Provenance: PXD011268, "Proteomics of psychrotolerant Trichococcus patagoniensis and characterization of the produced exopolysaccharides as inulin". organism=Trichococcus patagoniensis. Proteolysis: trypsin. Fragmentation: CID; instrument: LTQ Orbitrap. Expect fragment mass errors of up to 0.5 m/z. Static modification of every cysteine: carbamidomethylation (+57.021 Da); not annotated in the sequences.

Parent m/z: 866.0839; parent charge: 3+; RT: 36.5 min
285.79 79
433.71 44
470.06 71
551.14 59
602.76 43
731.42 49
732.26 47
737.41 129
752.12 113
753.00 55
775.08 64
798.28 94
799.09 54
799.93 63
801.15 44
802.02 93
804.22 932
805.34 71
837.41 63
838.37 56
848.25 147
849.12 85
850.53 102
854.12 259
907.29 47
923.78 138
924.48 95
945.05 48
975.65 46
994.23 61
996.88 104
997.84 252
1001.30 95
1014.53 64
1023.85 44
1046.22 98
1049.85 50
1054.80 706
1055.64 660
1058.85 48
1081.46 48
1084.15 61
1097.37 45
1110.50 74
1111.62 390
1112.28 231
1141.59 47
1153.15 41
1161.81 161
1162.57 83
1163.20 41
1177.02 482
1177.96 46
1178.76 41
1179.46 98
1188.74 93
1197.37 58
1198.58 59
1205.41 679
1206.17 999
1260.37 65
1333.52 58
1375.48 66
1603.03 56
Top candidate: SVSTIDFEDVKDGS[Formyl]SYTWAVHPK
Reliability: low, 40%
Alternatives: SVSTIDFEDVKDGSS[Formyl]YTWAVHPK - low, 40%; SVSTIDFEDVKDGSSYT[Formyl]WAVHPK - very low, 5%
Protein: Formate acetyltransferase (C8U37_10680, A0A2T5IM95)
Measured neutral mass: 2595.230 Da
Labelled peaks under the best match: 551.14 is y5, 737.41 is y6, 752.12 is y13++, 798.28 is b15++ or y21-H2O+++, 802.02 is y14++, 804.22 is y21+++, 850.53 is y15-H2O++, 923.78 is y16++, 997.84 is y17++, 1001.30 is y8, 1014.53 is b18-H2O++, 1046.22 is y18-H2O++, 1054.80 is y18++, 1111.62 is y19++, 1153.15 is y20-H2O++, 1161.81 is y20++, 1177.02 is b21++, 1205.41 is y21++, 1375.48 is y12